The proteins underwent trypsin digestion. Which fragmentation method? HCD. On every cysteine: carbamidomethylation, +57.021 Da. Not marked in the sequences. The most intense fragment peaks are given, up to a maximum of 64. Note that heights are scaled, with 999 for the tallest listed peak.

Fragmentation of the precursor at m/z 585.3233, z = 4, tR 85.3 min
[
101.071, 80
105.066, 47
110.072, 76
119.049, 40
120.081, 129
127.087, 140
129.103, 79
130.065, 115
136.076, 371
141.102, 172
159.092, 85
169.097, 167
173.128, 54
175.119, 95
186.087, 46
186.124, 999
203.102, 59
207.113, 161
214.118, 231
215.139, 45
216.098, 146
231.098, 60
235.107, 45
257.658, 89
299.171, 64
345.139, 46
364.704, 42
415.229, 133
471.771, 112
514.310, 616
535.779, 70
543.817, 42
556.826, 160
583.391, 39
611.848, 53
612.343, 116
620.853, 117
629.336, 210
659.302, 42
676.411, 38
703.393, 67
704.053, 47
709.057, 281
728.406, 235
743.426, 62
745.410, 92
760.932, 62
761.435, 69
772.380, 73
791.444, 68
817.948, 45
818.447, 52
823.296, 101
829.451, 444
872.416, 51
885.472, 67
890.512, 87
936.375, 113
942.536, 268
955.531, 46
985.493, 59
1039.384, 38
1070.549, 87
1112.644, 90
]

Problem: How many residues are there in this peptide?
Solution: 21 residues.

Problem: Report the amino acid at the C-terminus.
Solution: R (arginine).

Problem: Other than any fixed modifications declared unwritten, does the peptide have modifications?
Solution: None to report.

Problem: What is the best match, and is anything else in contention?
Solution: NVSQEAKDLIQGLLTVDPNKR, 0.99

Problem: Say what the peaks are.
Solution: a2 186.12; y4 514.31; y7 829.45; y19+++ 709.06; y8 942.54; y6 728.41; b2 214.12; y5 629.34; y10++ 556.83; int SQ 216.10; y7++ 415.23; y11++ 620.85; y11-NH3++ 612.34; y8++ 471.77; y1 175.12; y10 1112.64; y4++ 257.66; immonium Q 101.07; y14++ 791.44; int IQG 299.17; b9 985.49; y11-H2O++ 611.85; b8 872.42; y17++ 955.53; int SQE 345.14; int QG 186.09; int LT 215.14; y6++ 364.70